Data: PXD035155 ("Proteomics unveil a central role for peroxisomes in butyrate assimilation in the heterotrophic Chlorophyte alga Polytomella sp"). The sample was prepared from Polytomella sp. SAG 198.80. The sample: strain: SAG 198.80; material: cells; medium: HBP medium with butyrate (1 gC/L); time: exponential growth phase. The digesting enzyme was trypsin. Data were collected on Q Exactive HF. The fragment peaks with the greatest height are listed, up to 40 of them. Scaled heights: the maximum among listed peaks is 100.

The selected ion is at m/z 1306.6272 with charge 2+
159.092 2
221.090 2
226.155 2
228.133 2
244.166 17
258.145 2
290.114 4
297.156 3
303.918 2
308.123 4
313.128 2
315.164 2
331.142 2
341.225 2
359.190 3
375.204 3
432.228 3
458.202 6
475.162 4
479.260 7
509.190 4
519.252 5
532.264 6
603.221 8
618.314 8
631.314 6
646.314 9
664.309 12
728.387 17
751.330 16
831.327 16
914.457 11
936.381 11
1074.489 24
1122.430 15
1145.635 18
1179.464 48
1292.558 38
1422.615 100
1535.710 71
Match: YGSIGWSVGAVLGYQC(cam)ADQQLDPK
Confidence: highly likely, 90%
Elemental formula: C116H174N30O37S
Calculated monoisotopic mass: 2611.2377 Da
Precursor error: +0.8 ppm
Share of listed intensity explained: 58%
Bonds covered: 11 of 23
Neutral mass: 2611.240 Da
Interpreted peaks:
- imm(W), 159.092
- b2, 221.090
- y2-H2O, 226.155
- internal VGA, 228.133
- y2, 244.166
- internal GSI, 258.145
- b3-H2O, 290.114
- b3, 308.123
- internal GWS-H2O, 313.128
- internal GSIG, 315.164
- internal GWS, 331.142
- y3, 359.190
- internal QC(cam)AD, 475.162
- b6, 664.309
- y6, 728.387
- b7, 751.330
- y8, 914.457
- y9, 1074.489
- y12, 1422.615
- y13, 1535.710